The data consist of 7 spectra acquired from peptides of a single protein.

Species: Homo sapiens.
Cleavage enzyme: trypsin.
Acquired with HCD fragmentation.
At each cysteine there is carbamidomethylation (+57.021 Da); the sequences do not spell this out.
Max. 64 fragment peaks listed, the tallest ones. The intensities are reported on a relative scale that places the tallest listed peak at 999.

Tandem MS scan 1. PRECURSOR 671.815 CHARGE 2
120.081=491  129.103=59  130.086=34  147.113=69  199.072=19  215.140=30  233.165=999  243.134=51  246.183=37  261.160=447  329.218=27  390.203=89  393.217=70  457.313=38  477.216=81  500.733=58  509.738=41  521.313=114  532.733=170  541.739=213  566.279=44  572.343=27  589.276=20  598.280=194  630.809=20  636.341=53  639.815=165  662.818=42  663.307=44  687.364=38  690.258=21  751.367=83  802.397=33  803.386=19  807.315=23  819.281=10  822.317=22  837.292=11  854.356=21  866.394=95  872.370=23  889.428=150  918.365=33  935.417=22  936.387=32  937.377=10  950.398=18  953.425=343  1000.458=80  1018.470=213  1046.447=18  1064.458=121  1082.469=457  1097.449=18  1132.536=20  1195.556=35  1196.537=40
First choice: FLESDDDKM[Oxidation]VK
Confidence: confident, 99%
Other candidates: none
Marked peaks: 120.081 = imm(F), 129.103 = y1-H2O, 130.086 = y1-NH3, 147.113 = y1, 215.140 = int. LE-CO, 233.165 = a2, 243.134 = int. LE, 246.183 = y2, 261.160 = b2, 329.218 = y3-CH4SO, 390.203 = b3, 393.217 = y3, 457.313 = y4-CH4SO, 477.216 = y8++, 509.738 = y9-CH4SO++, 521.313 = y4, 532.733 = y9-H2O++, 541.739 = y9++, 566.279 = y10-CH4SO++, 572.343 = y5-CH4SO, 589.276 = y10-H2O++, 598.280 = y10++, 636.341 = y5, 639.815 = parent-CH4SO++, 663.307 = parent-NH3++, 687.364 = y6-CH4SO, 751.367 = y6, 802.397 = y7-CH4SO, 822.317 = b7, 866.394 = y7, 889.428 = y8-CH4SO, 935.417 = y8-H2O, 953.425 = y8, 1018.470 = y9-CH4SO, 1064.458 = y9-H2O, 1082.469 = y9, 1097.449 = b9, 1195.556 = y10

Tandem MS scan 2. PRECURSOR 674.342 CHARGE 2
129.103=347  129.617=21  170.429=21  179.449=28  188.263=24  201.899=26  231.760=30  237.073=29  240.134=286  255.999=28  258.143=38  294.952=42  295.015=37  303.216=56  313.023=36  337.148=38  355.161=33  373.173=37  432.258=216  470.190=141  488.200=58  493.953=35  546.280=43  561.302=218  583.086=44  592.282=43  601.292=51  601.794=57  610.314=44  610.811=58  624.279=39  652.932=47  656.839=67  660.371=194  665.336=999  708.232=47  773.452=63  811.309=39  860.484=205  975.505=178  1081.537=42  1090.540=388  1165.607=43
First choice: EKDDSLVEERK
Confidence: confident, 99%
Other candidates: none
Marked peaks: 129.103 = y1-H2O, 240.134 = b2-H2O, 258.143 = b2, 303.216 = y2, 355.161 = b3-H2O, 373.173 = b3, 432.258 = y3, 470.190 = b4-H2O, 488.200 = b4, 561.302 = y4, 592.282 = b10-H2O++, 601.292 = b10++, 601.794 = b10++ M+1, 660.371 = y5, 665.336 = parent-H2O++, 773.452 = y6, 860.484 = y7, 975.505 = y8, 1090.540 = y9

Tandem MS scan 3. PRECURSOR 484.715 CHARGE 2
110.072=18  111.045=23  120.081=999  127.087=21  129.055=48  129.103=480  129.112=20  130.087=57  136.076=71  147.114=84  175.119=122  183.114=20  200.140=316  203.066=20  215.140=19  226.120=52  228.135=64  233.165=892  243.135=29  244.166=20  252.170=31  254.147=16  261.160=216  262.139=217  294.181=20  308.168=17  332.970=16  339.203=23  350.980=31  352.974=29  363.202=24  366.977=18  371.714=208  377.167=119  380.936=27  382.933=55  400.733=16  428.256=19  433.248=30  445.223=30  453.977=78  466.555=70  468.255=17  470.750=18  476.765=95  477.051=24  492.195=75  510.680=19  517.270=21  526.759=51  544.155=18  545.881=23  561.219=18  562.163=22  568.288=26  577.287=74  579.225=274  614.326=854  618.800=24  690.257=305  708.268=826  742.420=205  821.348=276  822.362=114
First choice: FLESDDDK
Confidence: confident, 99%
Other candidates: none
Marked peaks: 120.081 = imm(F), 129.103 = y1-H2O, 130.087 = y1-NH3, 147.114 = y1, 203.066 = int. SD, 215.140 = int. LE-CO, 233.165 = a2, 243.135 = int. LE, 261.160 = b2, 262.139 = y2, 377.167 = y3, 492.195 = y4, 561.219 = y5-H2O, 579.225 = y5, 690.257 = y6-H2O, 708.268 = y6, 821.348 = y7

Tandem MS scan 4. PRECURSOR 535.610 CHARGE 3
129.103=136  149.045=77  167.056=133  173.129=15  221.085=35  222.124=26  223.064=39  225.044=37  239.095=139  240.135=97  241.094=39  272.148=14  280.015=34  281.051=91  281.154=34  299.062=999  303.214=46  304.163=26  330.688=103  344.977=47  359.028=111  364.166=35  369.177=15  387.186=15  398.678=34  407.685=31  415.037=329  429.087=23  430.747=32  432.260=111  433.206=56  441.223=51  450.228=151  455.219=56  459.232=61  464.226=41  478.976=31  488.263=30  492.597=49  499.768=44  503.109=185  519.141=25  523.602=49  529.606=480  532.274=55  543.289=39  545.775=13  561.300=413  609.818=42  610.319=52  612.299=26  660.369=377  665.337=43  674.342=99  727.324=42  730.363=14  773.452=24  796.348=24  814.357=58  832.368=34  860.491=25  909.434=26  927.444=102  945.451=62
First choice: EKEKDDSLVEERK
Confidence: confident, 99%
Other candidates: none
Marked peaks: 129.103 = y1-H2O, 240.135 = b2-H2O, 272.148 = y4-H2O++, 281.154 = y4++, 303.214 = y2, 330.688 = y5++, 364.166 = b6-H2O++, 369.177 = b3-H2O, 387.186 = b3, 407.685 = b7-H2O++, 430.747 = y7++, 432.260 = y3, 464.226 = b8-H2O++, 488.263 = y8++, 492.597 = y12+++, 529.606 = parent-H2O+++, 543.289 = y4-H2O, 545.775 = y9++, 561.300 = y4, 609.818 = y10++, 610.319 = y10++ M+1, 612.299 = b5-H2O, 660.369 = y5, 665.337 = y11-H2O++, 674.342 = y11++, 727.324 = b6-H2O, 773.452 = y6, 814.357 = b7-H2O, 832.368 = b7, 860.491 = y7, 927.444 = b8-H2O, 945.451 = b8

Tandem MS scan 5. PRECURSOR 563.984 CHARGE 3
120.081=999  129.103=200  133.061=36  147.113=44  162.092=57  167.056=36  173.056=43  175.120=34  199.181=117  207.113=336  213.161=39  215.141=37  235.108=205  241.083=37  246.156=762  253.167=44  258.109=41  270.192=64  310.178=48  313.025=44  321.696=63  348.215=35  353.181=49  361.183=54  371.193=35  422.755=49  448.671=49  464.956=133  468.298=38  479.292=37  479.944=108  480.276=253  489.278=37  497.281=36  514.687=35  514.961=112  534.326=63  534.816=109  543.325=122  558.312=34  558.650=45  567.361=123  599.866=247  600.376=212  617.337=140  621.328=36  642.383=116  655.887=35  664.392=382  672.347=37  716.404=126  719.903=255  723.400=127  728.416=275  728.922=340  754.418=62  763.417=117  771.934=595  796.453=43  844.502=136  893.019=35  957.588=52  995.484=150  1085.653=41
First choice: FSQELQLKVQKDAR
Confidence: confident, 99%
Other candidates: none
Marked peaks: 120.081 = imm(F), 175.120 = y1, 207.113 = a2, 235.108 = b2, 246.156 = y2, 258.109 = int. QE, 353.181 = int. QEL-H2O, 361.183 = y3, 371.193 = int. QEL, 422.755 = y7++, 479.292 = y8++, 489.278 = y4, 514.961 = y13+++, 534.326 = y9-H2O++, 534.816 = y9-NH3++, 543.325 = y9++, 558.312 = parent-NH3+++, 558.650 = parent-NH3+++ M+1, 599.866 = y10++, 617.337 = y5, 664.392 = y11++, 716.404 = y6, 719.903 = y12-NH3++, 728.416 = y12++, 728.922 = y12++ M+1, 763.417 = y13-NH3++, 771.934 = y13++, 844.502 = y7, 957.588 = y8, 1085.653 = y9

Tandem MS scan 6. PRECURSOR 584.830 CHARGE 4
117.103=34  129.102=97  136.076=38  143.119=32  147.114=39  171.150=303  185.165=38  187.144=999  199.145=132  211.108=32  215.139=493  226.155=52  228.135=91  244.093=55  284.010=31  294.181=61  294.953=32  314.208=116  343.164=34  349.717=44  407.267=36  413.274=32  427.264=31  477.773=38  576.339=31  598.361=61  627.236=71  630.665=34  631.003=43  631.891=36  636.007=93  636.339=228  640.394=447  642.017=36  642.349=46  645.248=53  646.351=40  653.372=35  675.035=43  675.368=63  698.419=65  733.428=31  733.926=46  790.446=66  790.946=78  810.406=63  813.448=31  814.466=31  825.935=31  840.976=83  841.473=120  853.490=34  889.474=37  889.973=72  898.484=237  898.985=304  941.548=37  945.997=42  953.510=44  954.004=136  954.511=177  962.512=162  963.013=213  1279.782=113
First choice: TLVVQDTNADPKIKDYKLFK
Confidence: confident, 99%
Other candidates: none
Marked peaks: 129.102 = y1-H2O, 136.076 = imm(Y), 147.114 = y1, 171.150 = int. VV-CO, 187.144 = a2, 199.145 = int. VV, 215.139 = b2, 226.155 = int. PK, 228.135 = int. VQ, 244.093 = int. QD, 294.181 = y2, 314.208 = b3, 343.164 = int. VQD, 349.717 = y5++, 407.267 = y3, 413.274 = b4, 427.264 = y10+++, 640.394 = y10++, 642.017 = y16+++, 642.349 = y16+++ M+1, 675.035 = y17+++, 675.368 = y17+++ M+1, 698.419 = y5, 733.428 = y12++, 733.926 = y12++ M+1, 790.446 = y13++, 790.946 = y13++ M+1, 813.448 = y6, 840.976 = y14++, 841.473 = y14++ M+1, 889.474 = y15-H2O++, 889.973 = y15-NH3++, 898.484 = y15++, 898.985 = y15++ M+1, 941.548 = y7, 953.510 = y16-H2O++, 954.004 = y16-NH3++, 954.511 = y16-NH3++ M+1, 962.512 = y16++, 963.013 = y16++ M+1, 1279.782 = y10

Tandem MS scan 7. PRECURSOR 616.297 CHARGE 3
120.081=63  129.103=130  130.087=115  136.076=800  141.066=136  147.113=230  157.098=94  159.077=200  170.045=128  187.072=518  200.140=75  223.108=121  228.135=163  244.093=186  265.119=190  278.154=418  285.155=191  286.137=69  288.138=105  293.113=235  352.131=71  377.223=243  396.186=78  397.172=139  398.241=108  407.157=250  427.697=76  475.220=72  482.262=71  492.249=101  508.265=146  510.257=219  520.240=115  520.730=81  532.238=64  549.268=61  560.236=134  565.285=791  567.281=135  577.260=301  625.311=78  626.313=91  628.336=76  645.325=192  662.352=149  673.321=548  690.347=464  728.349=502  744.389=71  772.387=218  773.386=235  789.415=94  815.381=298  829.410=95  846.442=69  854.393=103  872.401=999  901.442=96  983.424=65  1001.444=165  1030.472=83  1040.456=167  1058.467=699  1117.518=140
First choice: YENLGLVGEGSYGMVMK
Confidence: confident, 99%
Other candidates: none
Marked peaks: 129.103 = y1-H2O, 130.087 = y1-NH3, 136.076 = imm(Y), 147.113 = y1, 157.098 = int. VG, 159.077 = int. GE-CO, 187.072 = int. GE, 200.140 = int. NL-CO, 228.135 = int. NL, 244.093 = int. EN, 265.119 = a2, 278.154 = y2, 285.155 = int. NLG, 288.138 = int. GMV, 293.113 = b2, 352.131 = int. YGM, 377.223 = y3, 398.241 = int. NLGL, 407.157 = b3, 427.697 = y8-H2O++, 492.249 = a4, 508.265 = y4, 520.240 = b4, 520.730 = y10-H2O++, 549.268 = a5, 560.236 = b5-NH3, 565.285 = y5, 577.260 = b5, 662.352 = a6, 673.321 = b6-NH3, 690.347 = b6, 728.349 = y6, 772.387 = b7-NH3, 789.415 = b7, 815.381 = y7, 829.410 = b8-NH3, 846.442 = b8, 854.393 = y8-H2O, 872.401 = y8, 1001.444 = y9, 1040.456 = y10-H2O, 1058.467 = y10

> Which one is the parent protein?
Cyclin-dependent kinase-like 2 (CDKL2, Q92772).

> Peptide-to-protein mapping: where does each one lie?
YENLGLVGEGSYGMVMK (4-20), FLESDDDK (35-42), FLESDDDKMVK (35-45), FSQELQLKVQKDAR (296-309), EKEKDDSLVEERK (323-335), EKDDSLVEERK (325-335), TLVVQDTNADPKIKDYKLFK (336-355).

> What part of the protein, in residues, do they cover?
15% coverage, from 75 of 493 residues.